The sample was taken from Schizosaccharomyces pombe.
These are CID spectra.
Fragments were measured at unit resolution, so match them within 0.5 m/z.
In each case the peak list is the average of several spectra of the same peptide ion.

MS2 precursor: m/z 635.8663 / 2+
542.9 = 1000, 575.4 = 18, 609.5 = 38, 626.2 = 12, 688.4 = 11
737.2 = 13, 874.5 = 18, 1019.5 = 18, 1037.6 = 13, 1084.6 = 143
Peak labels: 575.4 [y5]; 1084.6 [y10]; 542.9 [y10(2+)]; 1037.6 [b10]
Sequences that fit:
* SVPLDALDLLSK 90%
Source protein: Protein kinase gsk3 (gsk3, Q10452) | Location: 284-295 | Organism: Schizosaccharomyces pombe